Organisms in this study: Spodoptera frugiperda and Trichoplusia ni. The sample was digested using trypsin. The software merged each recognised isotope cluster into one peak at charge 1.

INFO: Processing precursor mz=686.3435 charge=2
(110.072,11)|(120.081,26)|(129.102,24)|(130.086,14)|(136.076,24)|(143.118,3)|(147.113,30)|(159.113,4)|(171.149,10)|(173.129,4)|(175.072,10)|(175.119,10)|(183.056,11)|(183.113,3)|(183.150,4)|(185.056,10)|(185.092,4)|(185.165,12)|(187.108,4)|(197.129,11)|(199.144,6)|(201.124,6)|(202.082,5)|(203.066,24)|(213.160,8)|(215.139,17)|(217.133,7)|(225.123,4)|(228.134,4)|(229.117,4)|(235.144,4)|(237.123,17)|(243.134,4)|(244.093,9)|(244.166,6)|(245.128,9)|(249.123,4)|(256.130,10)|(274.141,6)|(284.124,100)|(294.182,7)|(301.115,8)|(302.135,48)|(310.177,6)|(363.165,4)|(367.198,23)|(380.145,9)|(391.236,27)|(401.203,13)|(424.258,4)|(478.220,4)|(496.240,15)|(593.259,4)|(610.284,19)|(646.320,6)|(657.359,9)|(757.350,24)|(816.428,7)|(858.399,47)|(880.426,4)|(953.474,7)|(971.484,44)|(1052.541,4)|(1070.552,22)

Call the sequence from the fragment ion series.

The neutral mass calculated from the precursor m/z 686.3435 and charge 2+ is 1370.672 Da.

The y series is read from the C-terminus and starts from water plus a proton (19.018):
y1 147.113: +128.095 = K
y2 310.177: +163.064 = Y
y3 367.198: +57.021 = G
y4 496.240: +129.042 = E
y5 610.284: +114.044 = N
y6 757.350: +147.066 = F
y7 858.399: +101.049 = T
y8 971.484: +113.085 = L/I
y9 1070.552: +99.068 = V
Step from the last y ion to MH+: 301.13 = an open gap

b ions, from the N-terminus, starting at a proton (1.007):
b2 203.066: +202.059 = tentatively A + M, or D + S, order unknown
b3 302.135: +99.069 = V
b4 401.203: +99.068 = V

Together the steps give <gap 202.059>VVLTFNEGYK, with each open stretch written as its mass. L stands for leucine or isoleucine, which have the same mass.

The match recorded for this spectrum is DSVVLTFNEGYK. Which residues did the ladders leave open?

Gap 202.059 -> DS (202.059)
The whole peptide comes to 1370.672 Da, against 1370.672 measured.

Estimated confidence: 0.99
Interpreted peaks: {"120.081": "imm(F)", "129.102": "y1-H2O", "130.086": "y1-NH3", "136.076": "imm(Y)", "147.113": "y1", "159.113": "internal-SV-CO", "171.149": "internal-VV-CO", "175.072": "a2", "185.056": "b2-H2O", "185.165": "internal-VL-CO", "187.108": "internal-SV", "197.129": "internal-LT-H2O", "199.144": "internal-VV", "203.066": "b2", "213.160": "internal-VL", "215.139": "internal-LT", "244.093": "internal-NE", "249.123": "internal-TF", "274.141": "a3", "284.124": "b3-H2O", "301.115": "internal-NEG", "302.135": "b3", "310.177": "y2", "363.165": "internal-TFN", "367.198": "y3", "401.203": "b4", "496.240": "y4", "593.259": "y5-NH3", "610.284": "y5", "757.350": "y6", "858.399": "y7", "953.474": "y8-H2O", "971.484": "y8", "1052.541": "y9-H2O", "1070.552": "y9"}